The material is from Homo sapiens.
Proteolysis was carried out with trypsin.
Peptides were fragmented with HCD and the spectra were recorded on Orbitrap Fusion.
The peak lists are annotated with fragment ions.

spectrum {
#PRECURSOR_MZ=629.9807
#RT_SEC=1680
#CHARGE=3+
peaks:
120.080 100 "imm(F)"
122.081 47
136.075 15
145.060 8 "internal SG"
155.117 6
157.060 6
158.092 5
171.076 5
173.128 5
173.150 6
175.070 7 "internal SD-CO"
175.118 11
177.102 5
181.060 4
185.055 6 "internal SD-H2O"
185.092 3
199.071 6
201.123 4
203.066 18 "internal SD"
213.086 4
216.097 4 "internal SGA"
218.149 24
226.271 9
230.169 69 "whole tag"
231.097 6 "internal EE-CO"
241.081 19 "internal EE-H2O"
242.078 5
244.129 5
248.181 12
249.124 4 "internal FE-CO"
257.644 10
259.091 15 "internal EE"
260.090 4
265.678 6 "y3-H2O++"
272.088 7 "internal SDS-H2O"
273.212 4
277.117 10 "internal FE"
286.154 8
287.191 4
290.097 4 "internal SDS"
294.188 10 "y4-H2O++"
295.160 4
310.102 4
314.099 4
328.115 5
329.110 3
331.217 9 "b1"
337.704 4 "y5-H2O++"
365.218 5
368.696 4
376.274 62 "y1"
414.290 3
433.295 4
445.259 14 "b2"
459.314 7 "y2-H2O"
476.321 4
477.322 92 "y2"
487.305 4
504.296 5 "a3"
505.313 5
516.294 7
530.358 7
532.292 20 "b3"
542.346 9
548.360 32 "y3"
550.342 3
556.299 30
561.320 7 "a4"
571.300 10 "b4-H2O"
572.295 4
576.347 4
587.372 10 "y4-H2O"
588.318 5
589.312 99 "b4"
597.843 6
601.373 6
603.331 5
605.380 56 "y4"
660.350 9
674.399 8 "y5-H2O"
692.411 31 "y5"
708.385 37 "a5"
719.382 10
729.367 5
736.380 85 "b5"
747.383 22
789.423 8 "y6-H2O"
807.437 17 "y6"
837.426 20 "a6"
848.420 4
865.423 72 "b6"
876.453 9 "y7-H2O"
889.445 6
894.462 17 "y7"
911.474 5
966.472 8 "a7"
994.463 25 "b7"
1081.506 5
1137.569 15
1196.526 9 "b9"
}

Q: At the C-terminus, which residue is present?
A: That is lysine (K).

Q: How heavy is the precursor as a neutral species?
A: Applying (m/z − 1.00728) × 3 yields 1886.920 Da.

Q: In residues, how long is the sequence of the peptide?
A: The peptide has 14 residues.

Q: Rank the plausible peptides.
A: [TMT6plex]-TNSGFEESDSGATK[TMT6plex] - 99%

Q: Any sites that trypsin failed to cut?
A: No missed sites.

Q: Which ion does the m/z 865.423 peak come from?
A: For m/z 865.423, the assignment is b6: the first 6 residues (TNSGFE), charge 1+.

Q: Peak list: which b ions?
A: b1, b2, b3, b4, b5, b6, b7 and b9.